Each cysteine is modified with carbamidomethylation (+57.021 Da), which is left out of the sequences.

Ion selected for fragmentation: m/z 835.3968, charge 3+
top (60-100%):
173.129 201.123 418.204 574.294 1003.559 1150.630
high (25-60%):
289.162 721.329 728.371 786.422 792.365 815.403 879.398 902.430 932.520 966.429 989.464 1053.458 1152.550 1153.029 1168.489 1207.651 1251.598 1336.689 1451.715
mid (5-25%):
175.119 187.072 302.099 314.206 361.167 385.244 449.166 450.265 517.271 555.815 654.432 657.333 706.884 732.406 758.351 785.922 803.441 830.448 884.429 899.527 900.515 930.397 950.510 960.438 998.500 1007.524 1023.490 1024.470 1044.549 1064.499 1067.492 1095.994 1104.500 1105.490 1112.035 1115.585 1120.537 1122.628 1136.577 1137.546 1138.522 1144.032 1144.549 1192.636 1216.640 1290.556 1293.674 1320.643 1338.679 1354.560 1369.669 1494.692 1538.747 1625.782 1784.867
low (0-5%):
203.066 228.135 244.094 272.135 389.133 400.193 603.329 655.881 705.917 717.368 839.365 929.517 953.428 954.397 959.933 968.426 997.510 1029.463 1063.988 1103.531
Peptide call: TVLAIRYDAFGEDSSSAM[+15.9949]GVENR (confident)
Modified residues: oxidation on M18
Chemical formula: C105H166N30O39S
Observed mass: 2503.169 Da
Order not shown by the fragments: T1-V2, I5-R6, Y7-D8
Fragment ions: 173.129 a2+, 175.119 y1+, 187.072 int DA, 201.123 b2+, 203.066 int DS, 244.094 int EN, 272.135 y2-NH3+, 289.162 y2+, 302.099 int GED, 314.206 b3+, 361.167 y6++, 385.244 b4+, 389.133 int GEDS, 400.193 y3-H2O+, 418.204 y3+, 449.166 int FGED, 517.271 y4+, 574.294 y5+, 654.432 b6+, 657.333 y6-CH4SO+, 721.329 y6+, 728.371 y7-CH4SO+, 792.365 y7+, 815.403 y8-CH4SO+, 879.398 y8+, 902.430 y9-CH4SO+, 932.520 b8+, 966.429 y9+, 989.464 y10-CH4SO+, 1003.559 b9+, 1053.458 y10+, 1063.988 y20-CH4SO++, 1064.499 y20-CH4SO++ 13C, 1095.994 y20++, 1122.628 a10+, 1150.630 b10+, 1168.489 y11+, 1207.651 b11+, 1290.556 y13-CH4SO+, 1336.689 b12+, 1354.560 y13+, 1451.715 b13+, 1538.747 b14+, 1625.782 b15+

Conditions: This one is from Homo sapiens. Conditions of this sample: strain: U2OS; treatment: untreated; time: 0 h; extract: His10-SUMO-2 conjugate purification (denaturing). Protease used: trypsin. Precursor fragmentation: HCD.